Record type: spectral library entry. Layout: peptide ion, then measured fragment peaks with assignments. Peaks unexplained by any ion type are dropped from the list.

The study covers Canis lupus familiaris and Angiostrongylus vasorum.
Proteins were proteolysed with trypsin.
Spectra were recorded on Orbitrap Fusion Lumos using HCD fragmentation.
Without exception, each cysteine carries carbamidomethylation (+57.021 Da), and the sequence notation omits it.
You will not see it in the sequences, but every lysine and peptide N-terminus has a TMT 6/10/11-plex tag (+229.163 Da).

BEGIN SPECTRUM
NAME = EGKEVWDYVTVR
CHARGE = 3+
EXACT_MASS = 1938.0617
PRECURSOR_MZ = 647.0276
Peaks
136.075 (8%) <Y immonium>
159.091 (6%) <W immonium>
175.118 (32%) <y1+>
230.169 (38%) <cleaved tag>
451.770 (38%) <b4++>
501.302 (9%) <b5++>
594.344 (10%) <b6++>
637.365 (41%) <y5+>
651.856 (100%) <b7++>
733.388 (25%) <b8++>
782.919 (17%) <b9++>
790.933 (11%) <y11++>
824.443 (30%) <b10-H2O++>
833.445 (7%) <b10++>
938.469 (14%) <y7+>
1037.542 (11%) <y8+>
END SPECTRUM
ID confidence: 0.99